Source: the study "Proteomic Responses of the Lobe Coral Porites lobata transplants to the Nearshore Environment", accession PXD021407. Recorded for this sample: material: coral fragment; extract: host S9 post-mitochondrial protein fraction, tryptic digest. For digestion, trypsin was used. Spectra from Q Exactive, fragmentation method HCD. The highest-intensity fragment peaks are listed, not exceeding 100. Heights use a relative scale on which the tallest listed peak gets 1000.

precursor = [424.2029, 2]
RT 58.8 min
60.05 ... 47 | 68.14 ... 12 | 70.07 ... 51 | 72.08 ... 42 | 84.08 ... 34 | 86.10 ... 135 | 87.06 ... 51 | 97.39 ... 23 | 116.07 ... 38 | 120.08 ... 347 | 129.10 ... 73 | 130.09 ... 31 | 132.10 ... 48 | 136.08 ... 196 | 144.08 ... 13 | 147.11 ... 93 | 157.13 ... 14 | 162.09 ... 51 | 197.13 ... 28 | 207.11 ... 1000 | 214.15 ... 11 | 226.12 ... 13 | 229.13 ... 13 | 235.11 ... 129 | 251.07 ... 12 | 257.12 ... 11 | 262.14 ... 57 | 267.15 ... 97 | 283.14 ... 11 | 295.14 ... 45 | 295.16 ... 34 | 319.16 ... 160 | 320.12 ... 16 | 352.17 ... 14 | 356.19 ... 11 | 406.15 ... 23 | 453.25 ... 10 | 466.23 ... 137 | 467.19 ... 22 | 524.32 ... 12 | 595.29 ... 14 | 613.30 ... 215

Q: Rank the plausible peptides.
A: SFFFGDK
Chance of being right: 99%

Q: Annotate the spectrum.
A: {"a(1)+": 60.05, "imm. K-NH3": 84.08, "imm. F": 120.08, "y(1)-H2O+": 129.10, "y(1)-NH3+": 130.09, "y(1)+": 147.11, "a(2)+": 207.11, "b(2)+": 235.11, "y(2)+": 262.14, "int FF-CO": 267.15, "int FF": 295.14, "y(3)+": 319.16, "int FGD": 320.12, "int FFG": 352.17, "y(4)+": 466.23, "int FFGD": 467.19, "y(5)-H2O+": 595.29, "y(5)+": 613.30}

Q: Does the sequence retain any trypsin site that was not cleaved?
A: None present.

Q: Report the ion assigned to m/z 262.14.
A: The peak at m/z 262.14 belongs to y(2)+, i.e. the last 2 residues (DK), charge 1+.